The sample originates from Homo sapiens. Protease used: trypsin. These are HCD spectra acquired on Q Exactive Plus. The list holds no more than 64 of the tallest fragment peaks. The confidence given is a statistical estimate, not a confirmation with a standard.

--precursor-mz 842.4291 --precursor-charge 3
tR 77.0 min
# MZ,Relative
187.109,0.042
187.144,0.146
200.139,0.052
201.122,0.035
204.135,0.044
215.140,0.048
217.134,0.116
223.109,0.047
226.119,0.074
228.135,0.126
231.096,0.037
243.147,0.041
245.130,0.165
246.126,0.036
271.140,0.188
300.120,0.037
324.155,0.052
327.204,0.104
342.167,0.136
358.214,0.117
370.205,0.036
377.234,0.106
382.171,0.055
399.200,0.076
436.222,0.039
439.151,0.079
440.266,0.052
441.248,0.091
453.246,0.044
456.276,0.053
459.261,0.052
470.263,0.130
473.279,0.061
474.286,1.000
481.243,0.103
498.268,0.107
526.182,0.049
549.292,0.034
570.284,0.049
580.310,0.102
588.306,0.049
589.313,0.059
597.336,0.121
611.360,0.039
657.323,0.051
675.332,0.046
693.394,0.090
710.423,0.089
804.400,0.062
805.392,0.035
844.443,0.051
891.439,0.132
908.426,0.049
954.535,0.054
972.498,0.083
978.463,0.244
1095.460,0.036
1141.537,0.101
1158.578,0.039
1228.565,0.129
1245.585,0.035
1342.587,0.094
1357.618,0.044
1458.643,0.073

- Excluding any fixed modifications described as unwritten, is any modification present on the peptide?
  Yes, it has a SILAC label on K23.

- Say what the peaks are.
  377.23 → y3 +PEK(+4)
474.29 → y4 +P
589.31 → y5 +D
804.40 → y7 +SQ
891.44 → y8 +S
978.46 → y9 +S
1141.54 → y10 +Y
1228.57 → y11 +S
1357.62 → y12 +E
1458.64 → y13 +T
908.43 → y16(2+) +PFL
271.14 → b3 +GNV
399.20 → b4 +Q
498.27 → b5 +V
597.34 → b6 +V
710.42 → b7 +I
954.54 → b9 +PF
456.28 → y4-18
382.17 → b4-17
481.24 → b5-17
580.31 → b6-17
693.39 → b7-17
243.15 → a3
187.14 → int LT-28
200.14 → int VQ-28
215.14 → int LT
217.13 → int PF-28
228.14 → int VQ
231.10 → int TE
245.13 → int PF
324.16 → int PPE
327.20 → int VQV
358.21 → int IPF
441.25 → int NVQV
459.26 → int PFLT
588.31 → int PFLTE
675.33 → int PFLTES

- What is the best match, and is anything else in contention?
  1. GNVQVVIPFLTESYSSSQDPPEK(+4) | 0.99

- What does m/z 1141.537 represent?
  Ion y10 is the peak at m/z 1141.537: the last 10 residues (YSSSQDPPEK), charge 1+.